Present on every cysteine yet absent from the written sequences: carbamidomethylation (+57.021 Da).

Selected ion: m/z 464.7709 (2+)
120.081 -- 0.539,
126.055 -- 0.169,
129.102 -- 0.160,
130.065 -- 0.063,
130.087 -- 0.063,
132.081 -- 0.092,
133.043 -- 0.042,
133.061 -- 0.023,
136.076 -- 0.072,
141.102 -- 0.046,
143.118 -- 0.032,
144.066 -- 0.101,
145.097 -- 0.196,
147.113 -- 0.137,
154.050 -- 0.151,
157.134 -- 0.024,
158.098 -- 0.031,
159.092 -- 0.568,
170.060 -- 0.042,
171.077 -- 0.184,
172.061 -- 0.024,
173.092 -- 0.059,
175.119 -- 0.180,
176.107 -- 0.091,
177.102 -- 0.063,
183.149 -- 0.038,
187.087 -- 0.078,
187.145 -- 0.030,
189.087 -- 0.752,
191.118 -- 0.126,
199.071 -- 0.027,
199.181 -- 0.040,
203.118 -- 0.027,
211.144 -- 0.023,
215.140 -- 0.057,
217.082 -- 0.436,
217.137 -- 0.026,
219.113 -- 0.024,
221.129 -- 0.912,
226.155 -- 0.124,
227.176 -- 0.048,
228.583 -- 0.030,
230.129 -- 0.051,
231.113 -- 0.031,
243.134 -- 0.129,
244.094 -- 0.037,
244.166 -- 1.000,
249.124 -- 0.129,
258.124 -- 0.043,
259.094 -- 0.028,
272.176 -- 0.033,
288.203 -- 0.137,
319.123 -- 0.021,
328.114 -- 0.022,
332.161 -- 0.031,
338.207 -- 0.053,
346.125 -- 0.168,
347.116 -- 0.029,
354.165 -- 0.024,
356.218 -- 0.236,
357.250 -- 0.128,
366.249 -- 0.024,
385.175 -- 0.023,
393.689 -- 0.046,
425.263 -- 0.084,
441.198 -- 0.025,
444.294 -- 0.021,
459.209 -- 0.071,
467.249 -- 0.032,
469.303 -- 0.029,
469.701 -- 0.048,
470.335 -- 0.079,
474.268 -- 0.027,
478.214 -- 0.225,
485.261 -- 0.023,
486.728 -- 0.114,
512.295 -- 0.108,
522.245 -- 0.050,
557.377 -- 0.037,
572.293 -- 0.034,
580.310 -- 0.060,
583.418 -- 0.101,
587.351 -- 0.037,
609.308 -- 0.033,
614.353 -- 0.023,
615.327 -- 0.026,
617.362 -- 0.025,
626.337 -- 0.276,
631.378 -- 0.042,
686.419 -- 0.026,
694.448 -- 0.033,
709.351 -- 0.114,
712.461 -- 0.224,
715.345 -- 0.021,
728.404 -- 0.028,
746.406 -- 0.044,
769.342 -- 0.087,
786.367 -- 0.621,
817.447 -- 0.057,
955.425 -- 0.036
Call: SEEILIPK (0.99)
Chemical formula: C42H73N9O14
Mass error: -0.5 ppm
Matched intensity: 35%
Observed mass: 927.527 Da
Order taken from the database: S1-E2
Peak assignments: 129.102 y1-H2O; 130.087 y1-NH3; 147.113 y1; 189.087 a2; 199.071 b2-H2O; 217.082 b2; 226.155 y2-H2O; 244.166 y2; 328.114 b3-H2O; 338.207 internal-EIL-H2O; 346.125 b3; 356.218 internal-EIL; 357.250 y3; 441.198 b4-H2O; 459.209 b4; 469.303 internal-EILI; 470.335 y4; 485.261 internal-EEIL; 572.293 b5; 583.418 y5; 694.448 y6-H2O; 712.461 y6
Another precursor seems to contribute: TFTAWCNSHLR (3+, m/z 464.89): 175.119 y1; 249.124 b2; 288.203 y2; 425.263 y3; 512.295 y4; 626.337 y5; 786.367 y6

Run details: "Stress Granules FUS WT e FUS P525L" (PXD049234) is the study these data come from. This one is from Homo sapiens. Recorded for this sample: material: stress granule immunoprecipitate; genotype: FUS wild type; treatment: anti-GFP pull-down (GFP-G3BP1); stress: sodium arsenite 0.5 mM. Proteins were digested with trypsin. These are HCD spectra acquired on Orbitrap Exploris 480.